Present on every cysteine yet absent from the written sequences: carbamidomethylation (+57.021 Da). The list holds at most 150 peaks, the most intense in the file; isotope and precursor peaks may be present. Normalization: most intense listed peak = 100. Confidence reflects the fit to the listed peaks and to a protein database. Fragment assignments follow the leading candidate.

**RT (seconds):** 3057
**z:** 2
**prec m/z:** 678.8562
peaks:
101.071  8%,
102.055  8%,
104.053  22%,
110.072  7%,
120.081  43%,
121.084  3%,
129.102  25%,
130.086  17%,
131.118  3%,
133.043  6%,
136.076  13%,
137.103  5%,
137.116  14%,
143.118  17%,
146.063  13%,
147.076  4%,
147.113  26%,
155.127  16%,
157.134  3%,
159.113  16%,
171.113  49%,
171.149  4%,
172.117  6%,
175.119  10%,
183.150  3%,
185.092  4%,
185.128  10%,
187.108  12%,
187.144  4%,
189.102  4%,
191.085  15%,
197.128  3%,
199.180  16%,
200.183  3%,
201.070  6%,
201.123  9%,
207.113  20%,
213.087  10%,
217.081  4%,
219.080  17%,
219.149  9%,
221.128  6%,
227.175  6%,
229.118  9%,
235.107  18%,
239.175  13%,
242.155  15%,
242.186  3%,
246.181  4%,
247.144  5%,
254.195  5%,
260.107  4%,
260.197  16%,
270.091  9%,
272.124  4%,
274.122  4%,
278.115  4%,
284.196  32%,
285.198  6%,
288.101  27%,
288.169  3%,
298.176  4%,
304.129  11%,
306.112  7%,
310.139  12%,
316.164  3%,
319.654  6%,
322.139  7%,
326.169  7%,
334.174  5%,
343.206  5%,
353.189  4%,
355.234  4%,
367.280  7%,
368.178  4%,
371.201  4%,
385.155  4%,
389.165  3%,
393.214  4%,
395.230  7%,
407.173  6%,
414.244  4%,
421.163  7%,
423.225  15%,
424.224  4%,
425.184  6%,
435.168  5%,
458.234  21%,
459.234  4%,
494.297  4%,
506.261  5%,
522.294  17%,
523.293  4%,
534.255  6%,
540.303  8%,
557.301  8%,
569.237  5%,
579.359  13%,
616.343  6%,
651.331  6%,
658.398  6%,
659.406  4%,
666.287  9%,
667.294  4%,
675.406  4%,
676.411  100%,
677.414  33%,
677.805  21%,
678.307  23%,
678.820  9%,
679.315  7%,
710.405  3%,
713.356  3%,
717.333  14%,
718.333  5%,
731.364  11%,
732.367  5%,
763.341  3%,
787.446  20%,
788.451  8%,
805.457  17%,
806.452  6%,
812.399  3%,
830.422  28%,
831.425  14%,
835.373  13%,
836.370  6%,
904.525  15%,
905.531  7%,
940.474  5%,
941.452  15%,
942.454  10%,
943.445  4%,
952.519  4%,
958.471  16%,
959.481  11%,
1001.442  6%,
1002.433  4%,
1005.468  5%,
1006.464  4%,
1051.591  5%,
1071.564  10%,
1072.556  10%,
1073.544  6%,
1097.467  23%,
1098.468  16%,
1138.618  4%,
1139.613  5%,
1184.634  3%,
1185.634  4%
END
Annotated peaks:
155.127 → y1 +K(+8)
254.195 → y2 +V
367.280 → y3 +I
579.359 → y5 +PD
676.411 → y6 +P
805.457 → y7 +E
904.525 → y8 +V
1051.591 → y9 +F
1138.618 → y10 +S
219.080 → b2 +MS
306.112 → b3 +S
137.116 → y1-H2O
658.398 → y6-H2O
787.446 → y7-H2O
201.070 → b2-H2O
288.101 → b3-H2O
435.168 → b4-H2O
191.085 → a2
278.115 → a3
304.129 → int(SSF-H2O)
310.139 → int(PPD)
316.164 → int(SFV-H2O)
322.139 → int(SSF)
326.169 → int(VEP)
334.174 → int(SFV)
423.225 → int(VEPP)
522.294 → int(PPDIV)
102.055 → imm E
104.053 → imm M
120.081 → imm F
121.084 → imm F isotope
424.224 → int(VEPP) isotope
523.293 → int(PPDIV) isotope
659.406 → y6-H2O isotope
677.414 → y6 isotope
788.451 → y7-H2O isotope
905.531 → y8 isotope
1139.613 → y10 isotope
Potential peptides:
1) MSSFVEPPDIVK(+8) (confidence 90%)
Modifications: a heavy SILAC label on K12
Chemical formula: C55[13C]6H97N11[15N]2O19S
Calculated mass: 1355.6886 Da
Error: +6.8 ppm
Intensity explained: 34%
Neutral mass: 1355.698 Da
Stretches of unproven order: M1-S2, P8-D9

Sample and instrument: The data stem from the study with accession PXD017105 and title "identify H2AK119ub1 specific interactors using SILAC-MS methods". The sample analysed here came from Homo sapiens. Sample conditions: strain: HEK293T; material: nuclear extract pull-down; extract: mononucleosome pull-down, in-gel digest; bait: H2AK119ub1 mononucleosome and unmodified H2A mononucleosome mixed. Proteolysis: trypsin. Measured on Q Exactive (HCD).